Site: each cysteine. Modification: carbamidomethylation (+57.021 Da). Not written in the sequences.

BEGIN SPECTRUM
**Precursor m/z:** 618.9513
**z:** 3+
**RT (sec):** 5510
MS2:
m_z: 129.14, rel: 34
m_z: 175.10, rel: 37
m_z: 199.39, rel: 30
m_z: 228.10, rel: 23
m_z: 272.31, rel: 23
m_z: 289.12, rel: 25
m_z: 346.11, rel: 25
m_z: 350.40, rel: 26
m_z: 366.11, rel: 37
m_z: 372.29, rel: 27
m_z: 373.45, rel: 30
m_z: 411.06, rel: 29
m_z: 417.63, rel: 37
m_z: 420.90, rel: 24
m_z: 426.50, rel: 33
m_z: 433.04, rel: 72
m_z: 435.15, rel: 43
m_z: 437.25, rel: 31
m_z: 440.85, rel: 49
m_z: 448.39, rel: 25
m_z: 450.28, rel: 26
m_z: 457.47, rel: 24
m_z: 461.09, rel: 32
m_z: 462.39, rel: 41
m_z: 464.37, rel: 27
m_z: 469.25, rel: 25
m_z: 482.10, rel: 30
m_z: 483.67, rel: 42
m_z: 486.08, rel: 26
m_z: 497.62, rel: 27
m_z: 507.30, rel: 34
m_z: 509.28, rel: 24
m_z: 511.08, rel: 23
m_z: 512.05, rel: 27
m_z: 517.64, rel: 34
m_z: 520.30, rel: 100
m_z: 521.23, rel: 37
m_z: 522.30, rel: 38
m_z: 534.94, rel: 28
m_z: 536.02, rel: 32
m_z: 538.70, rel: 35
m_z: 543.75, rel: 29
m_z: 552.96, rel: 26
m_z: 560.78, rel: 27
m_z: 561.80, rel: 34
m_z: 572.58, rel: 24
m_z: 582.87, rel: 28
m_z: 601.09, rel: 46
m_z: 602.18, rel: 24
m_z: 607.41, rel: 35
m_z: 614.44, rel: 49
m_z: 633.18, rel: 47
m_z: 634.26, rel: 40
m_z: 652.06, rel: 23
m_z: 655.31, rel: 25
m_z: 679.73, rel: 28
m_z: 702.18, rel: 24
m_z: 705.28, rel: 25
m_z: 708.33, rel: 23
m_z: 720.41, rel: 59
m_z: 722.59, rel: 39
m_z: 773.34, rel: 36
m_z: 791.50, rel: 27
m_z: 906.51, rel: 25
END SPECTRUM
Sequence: ESLGS(ph)PAVQDASISSGNR [70%]; or ES(ph)LGSPAVQDASISSGNR [30%]
Taxon: Saccharomyces cerevisiae
Neutral mass: 1853.832 Da
Fragment assignments (first sequence): 175.10 y1, 289.12 y2, 346.11 y3, 426.50 b9-H3PO4²⁺, 433.04 y4, 517.64 y10²⁺, 520.30 y5, 521.23 y5 M+1, 633.18 y6, 720.41 y7, 791.50 y8, 906.51 y9

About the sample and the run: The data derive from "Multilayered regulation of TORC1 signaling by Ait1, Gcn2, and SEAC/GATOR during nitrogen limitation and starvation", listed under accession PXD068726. This sample is of Saccharomyces cerevisiae origin. Proteolysis: trypsin. Spectra from Orbitrap Fusion Lumos. Fragment masses are of low resolution, good to about 0.5 m/z.